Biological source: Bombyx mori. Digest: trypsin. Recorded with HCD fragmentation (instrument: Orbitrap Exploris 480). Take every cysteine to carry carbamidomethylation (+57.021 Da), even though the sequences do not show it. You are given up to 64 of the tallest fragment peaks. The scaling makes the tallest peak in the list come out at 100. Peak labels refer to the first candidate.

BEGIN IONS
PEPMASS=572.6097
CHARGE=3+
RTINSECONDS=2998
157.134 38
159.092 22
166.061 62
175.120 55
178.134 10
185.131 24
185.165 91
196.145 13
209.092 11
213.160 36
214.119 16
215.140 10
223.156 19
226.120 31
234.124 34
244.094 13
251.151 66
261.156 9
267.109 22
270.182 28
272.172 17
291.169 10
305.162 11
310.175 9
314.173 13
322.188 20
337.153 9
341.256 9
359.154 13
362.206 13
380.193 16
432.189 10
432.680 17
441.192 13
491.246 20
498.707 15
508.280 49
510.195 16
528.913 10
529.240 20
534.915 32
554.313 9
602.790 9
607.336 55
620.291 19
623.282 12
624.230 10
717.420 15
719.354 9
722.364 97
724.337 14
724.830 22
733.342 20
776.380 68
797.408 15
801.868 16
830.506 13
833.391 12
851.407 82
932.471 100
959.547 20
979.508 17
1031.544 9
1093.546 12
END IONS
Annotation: y1 (175.12); y2 (322.19); y4 (607.34); y5 (722.36); y6 (851.41); y7 (979.51); y8 (1093.55); y11²⁺ (733.34); y12²⁺ (801.87); y12³⁺ (534.92); b2 (251.15); b3 (380.19); b5 (623.28); y2-NH3 (305.16); y3-NH3 (491.25); y6-H2O (833.39); y9-H2O²⁺ (602.79); y11-H2O²⁺ (724.34); y11-NH3²⁺ (724.83); a2 (223.16); int HENE (510.20); immonium W (159.09)
Proposed sequence: IHENENKEDVWFR [0.99]
Formula: C76H110N22O24; Calculated monoisotopic mass: 1714.8063 Da; Precursor error: +0.5 ppm; Matched intensity: 40%; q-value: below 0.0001
Apparently also in the isolation window: LVGVGVEEAGSK, 2+, precursor 572.81. Ions: b2 (213.16); b3 (270.18); y3 (291.17); y4 (362.21); y6 (620.29); y7 (719.35); y8 (776.38); y10 (932.47); y11 (1031.54)